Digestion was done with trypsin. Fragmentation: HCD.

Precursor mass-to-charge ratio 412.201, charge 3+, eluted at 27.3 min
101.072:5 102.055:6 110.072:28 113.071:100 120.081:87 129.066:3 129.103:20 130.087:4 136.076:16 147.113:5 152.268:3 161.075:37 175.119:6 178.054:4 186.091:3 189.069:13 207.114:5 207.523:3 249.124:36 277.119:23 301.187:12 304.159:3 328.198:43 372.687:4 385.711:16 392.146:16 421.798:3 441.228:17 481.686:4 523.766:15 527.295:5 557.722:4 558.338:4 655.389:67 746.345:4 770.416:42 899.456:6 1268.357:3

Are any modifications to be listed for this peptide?
The answer is no.

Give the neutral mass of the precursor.
From (m/z − 1.00728) × 3 we get 1233.581 Da.

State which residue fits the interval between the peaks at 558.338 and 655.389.
The difference is 97.051, which corresponds to proline (P), residue mass 97.053.

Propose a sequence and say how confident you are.
GMFEDPTRPGK - firm

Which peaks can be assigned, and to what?
102.055 -> immonium E | 120.081 -> immonium F | 129.103 -> y(1)-H2O | 130.087 -> y(1)-NH3 | 147.113 -> y(1) | 161.075 -> a(2) | 189.069 -> b(2) | 249.124 -> int FE-CO | 277.119 -> int FE | 301.187 -> y(3) | 328.198 -> y(6)^2 | 385.711 -> y(7)^2 | 392.146 -> int FED | 441.228 -> y(8)-H2O^2 | 523.766 -> y(9)^2 | 558.338 -> y(5) | 655.389 -> y(6) | 770.416 -> y(7) | 899.456 -> y(8)

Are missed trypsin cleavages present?
No, none.